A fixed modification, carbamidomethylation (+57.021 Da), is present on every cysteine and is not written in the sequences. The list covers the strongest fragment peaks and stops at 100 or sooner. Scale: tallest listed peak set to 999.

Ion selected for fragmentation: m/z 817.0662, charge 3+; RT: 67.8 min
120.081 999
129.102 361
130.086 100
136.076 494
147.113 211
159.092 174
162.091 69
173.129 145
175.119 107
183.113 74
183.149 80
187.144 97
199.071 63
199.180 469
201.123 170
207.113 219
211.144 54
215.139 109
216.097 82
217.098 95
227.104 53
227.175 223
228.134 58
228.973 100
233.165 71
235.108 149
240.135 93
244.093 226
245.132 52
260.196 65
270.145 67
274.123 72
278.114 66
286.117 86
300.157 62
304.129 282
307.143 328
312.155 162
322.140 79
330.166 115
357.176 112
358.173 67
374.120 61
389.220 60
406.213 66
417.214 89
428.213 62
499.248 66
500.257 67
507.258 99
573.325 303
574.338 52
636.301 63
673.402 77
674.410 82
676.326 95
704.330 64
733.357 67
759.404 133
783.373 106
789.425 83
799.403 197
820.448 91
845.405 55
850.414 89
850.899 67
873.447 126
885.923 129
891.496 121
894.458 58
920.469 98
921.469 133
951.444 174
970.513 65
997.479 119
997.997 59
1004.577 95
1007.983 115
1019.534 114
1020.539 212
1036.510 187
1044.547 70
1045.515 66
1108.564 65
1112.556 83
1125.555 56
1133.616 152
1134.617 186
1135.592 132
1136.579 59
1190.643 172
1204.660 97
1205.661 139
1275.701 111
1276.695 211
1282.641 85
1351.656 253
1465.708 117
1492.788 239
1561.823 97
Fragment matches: 120.081 is F immonium, 136.076 is Y immonium, 129.102 is y1-H2O, 307.143 is y2, 304.129 is b3-H2O, 1351.656 is y11, 207.113 is a2, 147.113 is y1, 951.444 is y16^2, 312.155 is int ETV-H2O, 235.108 is b2, 885.923 is y15^2, 997.479 is y8, 1465.708 is y12, 330.166 is int ETV, 1007.983 is y17^2, 783.373 is y6, 130.086 is y1-NH3, 507.258 is y4, 676.326 is y11^2, 217.098 is b2-H2O, 850.414 is y14^2, 417.214 is b4-H2O, 322.140 is b3, 274.123 is int MAA, 733.357 is y12^2, 406.213 is y3, 636.301 is y5, 1125.555 is y9, 245.132 is y4-H2O^2
Top candidate: FSSLLMAAYNPEKDVFETVCK [99%]
Modifications: only the fixed ones
Formula: C110H169N25O34S2
Calculated monoisotopic mass: 2448.1705 Da
Error: +2.6 ppm
Share of listed intensity explained: 41%
Bond coverage: 16 of 20
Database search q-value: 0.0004
Residues whose order the peaks leave open: F1-S2, A8-Y9, P11-E12, D14-V15

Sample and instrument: Conditions of this sample: organism: Metallosphaera javensis and Candidatus Micrarchaeota ARM-1; material: whole cells; treatment: co-culture with symbiont ARM-1. The protein sample was treated with trypsin for digestion. For these measurements the instrument was Orbitrap Exploris 480 and fragmentation was done by HCD.